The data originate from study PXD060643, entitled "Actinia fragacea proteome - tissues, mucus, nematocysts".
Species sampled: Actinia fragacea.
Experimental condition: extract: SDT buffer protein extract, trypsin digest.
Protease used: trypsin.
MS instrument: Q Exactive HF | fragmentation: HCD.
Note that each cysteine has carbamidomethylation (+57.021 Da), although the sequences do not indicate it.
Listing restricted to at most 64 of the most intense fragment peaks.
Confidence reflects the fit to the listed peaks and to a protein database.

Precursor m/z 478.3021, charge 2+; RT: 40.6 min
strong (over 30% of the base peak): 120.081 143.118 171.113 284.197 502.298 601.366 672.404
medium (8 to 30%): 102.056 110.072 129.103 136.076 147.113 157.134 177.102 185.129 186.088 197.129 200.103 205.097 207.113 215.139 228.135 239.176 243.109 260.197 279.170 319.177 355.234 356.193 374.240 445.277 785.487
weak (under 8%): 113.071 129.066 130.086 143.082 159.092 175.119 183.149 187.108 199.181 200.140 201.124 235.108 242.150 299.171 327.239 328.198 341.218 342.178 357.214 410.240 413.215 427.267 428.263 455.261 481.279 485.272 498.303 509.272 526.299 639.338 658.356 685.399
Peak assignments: 129.066 = GA internal, 129.103 = y1-H2O, 130.086 = y1-NH3, 143.118 = a2, 147.113 = y1, 157.134 = IA-CO internal, 171.113 = b2, 185.129 = IA internal, 186.088 = AN internal, 200.140 = NL-CO internal, 228.135 = NL internal, 243.109 = GAN internal, 260.197 = y2, 284.197 = b3, 299.171 = ANL internal, 327.239 = a4, 341.218 = IAVG internal, 342.178 = VGAN internal, 355.234 = b4, 356.193 = GANL internal, 357.214 = y3-NH3, 374.240 = y3, 427.267 = y4-H2O, 445.277 = y4, 485.272 = y5-NH3, 502.298 = y5, 601.366 = y6, 672.404 = y7, 785.487 = y8
Sequences that fit:
1) GLIAVGANLK - almost certain
Elemental formula: C43H78N12O12
Intensity explained: 69%
Backbone bonds with an ion: 8 of 9
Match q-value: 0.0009
Observed mass: 954.590 Da
Stretches of unproven order: G1-L2